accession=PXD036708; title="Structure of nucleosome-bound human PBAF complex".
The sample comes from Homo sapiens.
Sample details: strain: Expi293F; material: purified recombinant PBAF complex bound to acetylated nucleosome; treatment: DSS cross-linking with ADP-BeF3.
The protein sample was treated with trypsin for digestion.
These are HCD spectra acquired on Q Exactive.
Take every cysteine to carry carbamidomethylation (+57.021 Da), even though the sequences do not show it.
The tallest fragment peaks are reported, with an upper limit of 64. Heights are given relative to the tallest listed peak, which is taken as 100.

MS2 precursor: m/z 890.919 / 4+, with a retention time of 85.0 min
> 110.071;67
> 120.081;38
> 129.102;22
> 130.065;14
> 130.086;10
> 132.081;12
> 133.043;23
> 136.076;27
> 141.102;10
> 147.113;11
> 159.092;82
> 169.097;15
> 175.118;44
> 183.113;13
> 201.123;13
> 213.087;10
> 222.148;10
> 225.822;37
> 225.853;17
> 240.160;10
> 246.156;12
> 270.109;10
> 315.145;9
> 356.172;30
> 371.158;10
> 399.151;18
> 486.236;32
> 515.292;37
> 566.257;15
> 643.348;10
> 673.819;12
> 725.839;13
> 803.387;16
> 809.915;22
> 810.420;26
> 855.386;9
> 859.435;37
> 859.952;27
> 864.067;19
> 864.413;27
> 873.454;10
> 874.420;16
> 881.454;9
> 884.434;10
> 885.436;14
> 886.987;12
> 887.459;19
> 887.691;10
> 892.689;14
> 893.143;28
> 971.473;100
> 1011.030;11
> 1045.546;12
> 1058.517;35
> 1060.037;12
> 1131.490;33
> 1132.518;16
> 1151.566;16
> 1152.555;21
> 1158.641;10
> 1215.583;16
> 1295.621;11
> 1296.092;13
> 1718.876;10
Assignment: AFHLFCLRPALYEVPDGEWQCPACQPATAR
How sure: good
Other possibilities: none
Modified residues: only the fixed ones; Elemental formula: C159H234N44O44S3; Intensity explained: 64%; Backbone bonds with an ion: 14 of 29; Measured neutral mass: 3559.647 Da; Order not shown by the fragments: A1-H3, L4-R8, P9-E13, P15-E18, P26-T28
What each peak is: 110.071: imm(H), 120.081: imm(F), 133.043: imm(C(cam)), 136.076: imm(Y), 141.102: PA-CO internal, 159.092: imm(W), 169.097: PA internal, 175.118: y(1), 213.087: PD internal, 246.156: y(2), 270.109: PDG internal, 315.145: WQ internal, 356.172: b(3), 399.151: PDGE internal, 486.236: y(9)++, 515.292: y(5), 566.257: y(10)++, 643.348: y(6), 803.387: y(7), 809.915: b(13)++, 810.420: b(13)++ 13C, 859.435: b(14)++, 864.067: b(21)+++, 874.420: y(8), 971.473: y(9), 1045.546: b(8), 1058.517: b(18)++, 1131.490: y(10), 1151.566: b(19)++, 1215.583: b(20)++, 1295.621: b(21)++